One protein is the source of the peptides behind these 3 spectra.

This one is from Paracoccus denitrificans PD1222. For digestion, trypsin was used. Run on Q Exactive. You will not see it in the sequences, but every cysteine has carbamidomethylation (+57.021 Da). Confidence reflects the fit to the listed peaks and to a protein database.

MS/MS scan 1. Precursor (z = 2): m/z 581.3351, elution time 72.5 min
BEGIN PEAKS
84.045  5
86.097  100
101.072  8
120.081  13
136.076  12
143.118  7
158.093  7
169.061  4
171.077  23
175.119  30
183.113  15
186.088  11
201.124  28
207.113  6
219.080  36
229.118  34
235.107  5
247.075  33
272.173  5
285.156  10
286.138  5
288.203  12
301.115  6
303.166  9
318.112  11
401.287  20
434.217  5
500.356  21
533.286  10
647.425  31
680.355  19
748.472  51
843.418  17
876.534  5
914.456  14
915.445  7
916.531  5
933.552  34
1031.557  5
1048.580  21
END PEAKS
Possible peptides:
* LDGQTFVIIR (0.99)
Identified fragments: 84.045 Q-NH3 immonium, 86.097 L/I immonium, 101.072 Q immonium, 120.081 F immonium, 158.093 y1-NH3, 175.119 y1, 186.088 internal-GQ, 201.124 a2, 229.118 b2, 286.138 b3, 288.203 y2, 301.115 internal-DGQ, 401.287 y3, 500.356 y4, 647.425 y5, 748.472 y6, 876.534 y7, 916.531 y8-NH3, 933.552 y8, 1031.557 y9-NH3, 1048.580 y9

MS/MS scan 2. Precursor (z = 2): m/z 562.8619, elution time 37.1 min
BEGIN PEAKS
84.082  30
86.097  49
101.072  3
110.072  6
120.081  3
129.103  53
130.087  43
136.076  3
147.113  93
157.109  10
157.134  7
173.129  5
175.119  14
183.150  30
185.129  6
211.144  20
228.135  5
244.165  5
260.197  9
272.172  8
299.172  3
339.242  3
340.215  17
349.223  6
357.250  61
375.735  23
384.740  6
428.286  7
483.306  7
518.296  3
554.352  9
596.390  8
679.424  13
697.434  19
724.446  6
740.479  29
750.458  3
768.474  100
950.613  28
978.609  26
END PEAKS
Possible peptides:
* RQVVLTAPIK (0.99)
Identified fragments: 84.082 K-NH3 immonium, 86.097 L/I immonium, 101.072 Q immonium, 129.103 y1-H2O, 130.087 y1-NH3, 147.113 y1, 183.150 internal-PI-CO, 211.144 internal-PI, 228.135 internal-QV, 260.197 y2, 339.242 y3-H2O, 340.215 b6-H2O++, 349.223 b6++, 357.250 y3, 375.735 b7-H2O++, 384.740 b7++, 428.286 y4, 483.306 b4, 554.352 precursor-NH3++, 596.390 b5, 679.424 b6-H2O, 697.434 b6, 740.479 a7, 750.458 b7-H2O, 768.474 b7, 950.613 y9-H2O, 978.609 b9

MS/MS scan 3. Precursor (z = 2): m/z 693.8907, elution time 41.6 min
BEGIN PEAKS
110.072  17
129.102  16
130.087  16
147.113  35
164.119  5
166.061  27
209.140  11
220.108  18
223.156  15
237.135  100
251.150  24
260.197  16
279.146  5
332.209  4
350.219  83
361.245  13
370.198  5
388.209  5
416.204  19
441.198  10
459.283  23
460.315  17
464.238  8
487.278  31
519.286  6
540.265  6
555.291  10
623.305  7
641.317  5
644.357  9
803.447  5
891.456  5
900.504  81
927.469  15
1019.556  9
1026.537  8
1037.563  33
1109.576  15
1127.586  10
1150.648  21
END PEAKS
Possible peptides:
* VHLHPEVDVTIK (0.99)
Identified fragments: 110.072 H immonium, 129.102 y1-H2O, 130.087 y1-NH3, 147.113 y1, 209.140 a2, 223.156 internal-HL-CO, 237.135 b2, 251.150 internal-HL, 260.197 y2, 332.209 b3-H2O, 350.219 b3, 361.245 y3, 388.209 internal-HLH, 441.198 internal-PEVD, 459.283 a4, 460.315 y4, 464.238 b8++, 487.278 b4, 519.286 y9++, 540.265 internal-PEVDV, 555.291 b10-H2O++, 641.317 internal-PEVDVT, 644.357 y11++, 803.447 y7, 900.504 y8, 927.469 b8, 1019.556 y9-H2O, 1026.537 b9, 1037.563 y9, 1109.576 b10-H2O, 1127.586 b10, 1150.648 y10

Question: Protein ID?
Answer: Large ribosomal subunit protein bL9 (rplI, A1B0F6).

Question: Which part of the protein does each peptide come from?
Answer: LDGQTFVIIR (72-81), RQVVLTAPIK (112-121), VHLHPEVDVTIK (130-141).

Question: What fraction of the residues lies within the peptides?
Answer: covered=32; length=194 residues; coverage=16%